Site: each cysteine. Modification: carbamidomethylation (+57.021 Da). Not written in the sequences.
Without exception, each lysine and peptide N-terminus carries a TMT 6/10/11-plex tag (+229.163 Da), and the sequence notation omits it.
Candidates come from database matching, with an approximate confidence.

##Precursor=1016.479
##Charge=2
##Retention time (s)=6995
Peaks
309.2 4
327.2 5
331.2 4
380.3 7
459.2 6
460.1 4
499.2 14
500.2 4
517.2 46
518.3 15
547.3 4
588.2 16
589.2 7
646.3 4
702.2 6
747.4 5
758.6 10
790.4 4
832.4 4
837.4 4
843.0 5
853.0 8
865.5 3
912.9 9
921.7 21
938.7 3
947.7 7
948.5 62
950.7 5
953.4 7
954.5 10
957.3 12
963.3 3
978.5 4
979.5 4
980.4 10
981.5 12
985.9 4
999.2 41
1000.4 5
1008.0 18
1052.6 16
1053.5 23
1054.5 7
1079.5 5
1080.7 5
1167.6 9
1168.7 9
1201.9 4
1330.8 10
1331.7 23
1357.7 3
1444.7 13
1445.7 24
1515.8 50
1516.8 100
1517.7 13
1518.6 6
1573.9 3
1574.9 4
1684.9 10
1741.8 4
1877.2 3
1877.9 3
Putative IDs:
* EWTSGYVDYNAPAGTAT	0.99
Mods: only the fixed ones
Elemental formula: C88[13C]4H131N20[15N]O31
Calculated monoisotopic mass: 2030.9424 Da
Share of listed intensity explained: 31%
Bond coverage: 8 of 16
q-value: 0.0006
From protein: Centromere/microtubule-binding protein cbf5 (PAPYR_3224, A0ABQ8UN45)
Protein's organism: Paratrimastix pyriformis
Peptide ends: one end was not made by the enzyme
Order not shown by the fragments: E1-T3, S4-G5, P12-T17
Peak identities: 1515.8 = b11, 517.2 = y6, 1052.6 = b7, 588.2 = y7, 518.3 = y6 M+1, 499.2 = y6-H2O, 1444.7 = b10, 1330.8 = b9, 980.4 = y10, 1167.6 = b8, 953.4 = b6, 589.2 = y7 M+1, 702.2 = y8, 1079.5 = y11, 790.4 = b5, 500.2 = y6-H2O M+1, 646.3 = b3, 865.5 = y9

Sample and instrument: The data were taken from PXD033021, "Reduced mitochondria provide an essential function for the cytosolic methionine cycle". Sample: Paratrimastix pyriformis. For digestion, trypsin was used. Spectra were acquired by CID fragmentation; the instrument was Orbitrap Fusion. Low-resolution MS/MS; allow 0.5 m/z on fragment masses.